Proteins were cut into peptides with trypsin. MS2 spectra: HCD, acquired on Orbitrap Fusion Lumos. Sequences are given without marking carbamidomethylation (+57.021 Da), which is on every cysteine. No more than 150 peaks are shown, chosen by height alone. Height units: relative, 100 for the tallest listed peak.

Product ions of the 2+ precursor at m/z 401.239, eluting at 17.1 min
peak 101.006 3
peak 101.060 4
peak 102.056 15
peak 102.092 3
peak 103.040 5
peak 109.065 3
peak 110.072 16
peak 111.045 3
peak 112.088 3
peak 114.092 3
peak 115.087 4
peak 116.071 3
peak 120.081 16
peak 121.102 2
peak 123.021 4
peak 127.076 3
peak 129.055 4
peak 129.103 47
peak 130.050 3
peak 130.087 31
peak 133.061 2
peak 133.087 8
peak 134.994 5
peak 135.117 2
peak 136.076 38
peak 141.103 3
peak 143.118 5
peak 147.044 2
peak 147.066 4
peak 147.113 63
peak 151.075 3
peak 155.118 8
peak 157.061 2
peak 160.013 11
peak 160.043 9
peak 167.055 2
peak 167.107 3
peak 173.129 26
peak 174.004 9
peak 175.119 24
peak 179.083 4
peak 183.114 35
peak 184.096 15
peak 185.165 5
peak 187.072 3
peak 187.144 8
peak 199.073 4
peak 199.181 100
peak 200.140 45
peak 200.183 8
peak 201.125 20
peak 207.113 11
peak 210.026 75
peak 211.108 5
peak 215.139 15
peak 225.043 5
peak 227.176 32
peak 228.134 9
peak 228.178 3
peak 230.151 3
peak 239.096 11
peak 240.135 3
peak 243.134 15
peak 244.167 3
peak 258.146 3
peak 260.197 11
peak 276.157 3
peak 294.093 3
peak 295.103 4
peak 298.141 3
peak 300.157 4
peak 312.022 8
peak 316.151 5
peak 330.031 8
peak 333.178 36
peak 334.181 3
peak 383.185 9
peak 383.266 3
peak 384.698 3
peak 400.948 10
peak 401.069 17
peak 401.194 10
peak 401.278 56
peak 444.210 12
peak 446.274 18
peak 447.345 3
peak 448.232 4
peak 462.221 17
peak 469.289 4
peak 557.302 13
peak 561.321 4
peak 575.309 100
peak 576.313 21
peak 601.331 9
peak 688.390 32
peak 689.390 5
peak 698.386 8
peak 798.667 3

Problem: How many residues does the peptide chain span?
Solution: 7 amino acid residues.

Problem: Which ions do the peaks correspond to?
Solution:
147.113 → y1 +K
276.157 → y2 +E
333.178 → y3 +G
462.221 → y4 +E
575.309 → y5 +L
688.390 → y6 +L
227.176 → b2 +LL
129.103 → y1-H2O
130.087 → y1-NH3
258.146 → y2-H2O
316.151 → y3-NH3
444.210 → y4-H2O
199.181 → a2
300.157 → int LEG
102.056 → E immonium
200.183 → a2 isotope
228.178 → b2 isotope
334.181 → y3 isotope
576.313 → y5 isotope
689.390 → y6 isotope

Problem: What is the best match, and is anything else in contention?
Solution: LLLEGEK
Est. probability: 99%
Competing matches: nothing close

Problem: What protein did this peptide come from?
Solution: Nesprin-2 (SYNE2, Q8WXH0), residues 2140 to 2146.

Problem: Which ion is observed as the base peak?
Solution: The peak at m/z 575.309 is y5: the last 5 residues (LEGEK), charge 1+.

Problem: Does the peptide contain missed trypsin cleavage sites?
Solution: No, none.